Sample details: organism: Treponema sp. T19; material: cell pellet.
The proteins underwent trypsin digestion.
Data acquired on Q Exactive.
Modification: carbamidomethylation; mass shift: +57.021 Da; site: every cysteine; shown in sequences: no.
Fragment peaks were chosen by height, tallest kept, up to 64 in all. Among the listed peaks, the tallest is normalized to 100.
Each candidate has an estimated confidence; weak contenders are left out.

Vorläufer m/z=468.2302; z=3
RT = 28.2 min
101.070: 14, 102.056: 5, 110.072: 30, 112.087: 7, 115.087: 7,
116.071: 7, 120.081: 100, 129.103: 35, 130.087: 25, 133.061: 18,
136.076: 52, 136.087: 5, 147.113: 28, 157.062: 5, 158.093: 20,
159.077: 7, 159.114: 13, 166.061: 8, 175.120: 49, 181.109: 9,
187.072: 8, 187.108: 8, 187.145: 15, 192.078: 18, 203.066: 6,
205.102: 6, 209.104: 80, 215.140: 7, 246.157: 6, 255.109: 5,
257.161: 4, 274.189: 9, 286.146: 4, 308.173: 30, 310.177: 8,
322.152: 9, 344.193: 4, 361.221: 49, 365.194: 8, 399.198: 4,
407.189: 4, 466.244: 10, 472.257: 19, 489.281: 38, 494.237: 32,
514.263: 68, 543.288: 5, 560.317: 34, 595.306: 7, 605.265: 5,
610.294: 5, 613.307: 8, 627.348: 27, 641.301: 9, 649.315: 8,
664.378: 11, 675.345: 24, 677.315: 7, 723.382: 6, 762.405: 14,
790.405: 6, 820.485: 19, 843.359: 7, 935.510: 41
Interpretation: AHVGEFSDAQSVR [99%]
Modifications: none
Elemental formula: C59H91N19O21
Mass error: +3.6 ppm
Share of listed intensity explained: 55%
Bond coverage: 11 of 12
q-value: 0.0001
Observed mass: 1401.669 Da
Order not fixed by the main ion series: A1-H2
Fragment ions: 120.081 [F immonium], 209.104 [b2], 175.120 [y1], 361.221 [y3], 489.281 [y4], 560.317 [y5], 494.237 [b5], 308.173 [b3], 110.072 [H immonium], 675.345 [y6], 158.093 [y1-17], 472.257 [y4-17], 159.114 [internal SV-28], 466.244 [a5], 641.301 [b6], 274.189 [y2], 181.109 [a2], 613.307 [a6], 187.108 [internal SV], 365.194 [b4], 187.072 [internal GE], 843.359 [b8], 159.077 [internal GE-28], 112.087 [R-17 immonium], 203.066 [internal SD], 102.056 [E immonium], 543.288 [y5-17], 257.161 [y2-17], 344.193 [y3-17]